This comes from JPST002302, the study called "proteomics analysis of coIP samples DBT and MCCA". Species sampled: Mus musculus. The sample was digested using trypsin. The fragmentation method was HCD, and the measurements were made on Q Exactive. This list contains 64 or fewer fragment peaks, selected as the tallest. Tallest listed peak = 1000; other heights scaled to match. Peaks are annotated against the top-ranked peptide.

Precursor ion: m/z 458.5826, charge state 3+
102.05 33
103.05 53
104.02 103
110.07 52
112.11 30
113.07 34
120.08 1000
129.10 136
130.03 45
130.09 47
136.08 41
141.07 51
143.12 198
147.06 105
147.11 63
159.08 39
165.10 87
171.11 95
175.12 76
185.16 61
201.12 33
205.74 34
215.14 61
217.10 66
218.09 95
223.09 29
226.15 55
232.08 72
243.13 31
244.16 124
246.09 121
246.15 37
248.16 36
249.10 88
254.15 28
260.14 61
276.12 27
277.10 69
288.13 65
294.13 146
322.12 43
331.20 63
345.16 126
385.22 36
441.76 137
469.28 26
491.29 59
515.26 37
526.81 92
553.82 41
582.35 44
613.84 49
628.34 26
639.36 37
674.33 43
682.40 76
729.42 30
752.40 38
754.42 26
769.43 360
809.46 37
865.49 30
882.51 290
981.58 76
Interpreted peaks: 147.11 [y1]; 244.16 [y2]; 469.28 [y4]; 682.40 [y6]; 769.43 [y7]; 385.22 [y7^2+]; 882.51 [y8]; 441.76 [y8^2+]; 981.58 [y9]; 491.29 [y9^2+]; 526.81 [y10^2+]; 613.84 [y11^2+]; 322.12 [b2]; 129.10 [y1-H2O]; 130.09 [y1-NH3]; 226.15 [y2-H2O]; 752.40 [y7-NH3]; 865.49 [y8-NH3]; 674.33 [b6-H2O]; 294.13 [a2]; 143.12 [int(AV-CO)]; 171.11 [int(AV)]; 201.12 [int(IS)]; 218.09 [int(C(+71.04)A-CO)]; 246.09 [int(C(+71.04)A)]; 345.16 [int(C(+71.04)AV)]; 120.08 [imm F]
Matches: {"FC(+71.04)AVISGRPQPK": "good"}
Mods: propionamide on C2; Chemical formula: C61H100N18O16S; Theoretical neutral mass: 1372.7285 Da; Mass error: -1.9 ppm; Share of listed intensity explained: 66%; Backbone bonds with an ion: 9 of 11; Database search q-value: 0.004; Protein's organism: Mus musculus